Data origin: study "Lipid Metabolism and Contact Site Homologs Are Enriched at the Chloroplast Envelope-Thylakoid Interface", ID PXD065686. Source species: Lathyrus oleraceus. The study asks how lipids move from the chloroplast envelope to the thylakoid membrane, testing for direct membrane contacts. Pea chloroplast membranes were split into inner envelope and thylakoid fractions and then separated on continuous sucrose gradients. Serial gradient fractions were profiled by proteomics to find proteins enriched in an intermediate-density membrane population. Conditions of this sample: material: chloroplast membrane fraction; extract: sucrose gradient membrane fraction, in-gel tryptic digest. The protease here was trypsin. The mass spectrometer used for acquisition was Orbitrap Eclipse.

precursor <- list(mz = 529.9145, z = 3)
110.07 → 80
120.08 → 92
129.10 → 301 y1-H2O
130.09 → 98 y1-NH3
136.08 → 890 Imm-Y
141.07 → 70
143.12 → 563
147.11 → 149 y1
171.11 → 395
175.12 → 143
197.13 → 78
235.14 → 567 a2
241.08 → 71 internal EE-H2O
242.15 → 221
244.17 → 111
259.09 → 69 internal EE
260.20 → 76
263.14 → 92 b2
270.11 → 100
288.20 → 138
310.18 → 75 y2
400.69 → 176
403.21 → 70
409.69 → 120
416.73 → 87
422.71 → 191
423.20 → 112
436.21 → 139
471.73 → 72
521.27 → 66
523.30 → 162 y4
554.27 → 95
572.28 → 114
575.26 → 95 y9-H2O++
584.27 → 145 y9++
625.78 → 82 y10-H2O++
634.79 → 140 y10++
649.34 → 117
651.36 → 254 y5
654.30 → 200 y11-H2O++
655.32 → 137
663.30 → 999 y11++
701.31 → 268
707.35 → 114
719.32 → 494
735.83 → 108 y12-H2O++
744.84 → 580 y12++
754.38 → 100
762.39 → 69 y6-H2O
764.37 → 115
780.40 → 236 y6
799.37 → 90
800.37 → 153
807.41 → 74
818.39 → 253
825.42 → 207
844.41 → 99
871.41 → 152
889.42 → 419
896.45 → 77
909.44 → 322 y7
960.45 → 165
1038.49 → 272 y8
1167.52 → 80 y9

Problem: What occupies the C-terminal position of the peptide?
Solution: That is lysine (K).

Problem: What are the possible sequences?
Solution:
1) VYGTEEEEQGRYK (very strong)

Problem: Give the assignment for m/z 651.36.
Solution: The peak at m/z 651.36 is the ion y5, which here means the last 5 residues (QGRYK), charge 1+.

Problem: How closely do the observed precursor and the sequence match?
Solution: The error is +0.3 ppm relative to the theoretical m/z of 529.9144.